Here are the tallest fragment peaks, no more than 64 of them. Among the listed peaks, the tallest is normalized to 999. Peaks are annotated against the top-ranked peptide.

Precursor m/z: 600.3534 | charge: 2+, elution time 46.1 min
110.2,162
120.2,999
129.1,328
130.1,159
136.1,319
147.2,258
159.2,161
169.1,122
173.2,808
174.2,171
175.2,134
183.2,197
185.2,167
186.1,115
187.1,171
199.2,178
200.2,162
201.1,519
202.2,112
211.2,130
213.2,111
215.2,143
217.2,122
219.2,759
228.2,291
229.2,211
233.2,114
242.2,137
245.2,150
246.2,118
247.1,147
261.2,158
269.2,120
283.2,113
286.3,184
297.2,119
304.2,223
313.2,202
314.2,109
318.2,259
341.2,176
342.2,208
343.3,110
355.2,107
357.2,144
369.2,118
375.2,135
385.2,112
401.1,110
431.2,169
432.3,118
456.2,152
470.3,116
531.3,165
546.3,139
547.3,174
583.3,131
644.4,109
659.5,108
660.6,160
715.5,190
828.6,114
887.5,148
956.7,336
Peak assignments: y1 147.2, y2 261.2, y3 318.2, y4 431.2, y5 546.3, y6 659.5, b2 201.1, y1-H2O 129.1, b2-H2O 183.2, a2 173.2, a3 286.3
Leading candidate: SLINLIDIGNK (secure)
Modifications: none; Formula: C53H94N14O17; Precursor mass error: +0.1 ppm; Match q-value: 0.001; Protein match: cysteine--tRNA ligase (LOC725909, A0A7M7L518); Protein positions: 406-416

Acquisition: Sample species: Apis mellifera. The sample: material: hemocytes; extract: cell-surface tryptic shaving peptides. The protease here was trypsin. Fragmentation: HCD; instrument: Orbitrap Exploris 240. The fragment scans are low resolution (about ±0.5 m/z).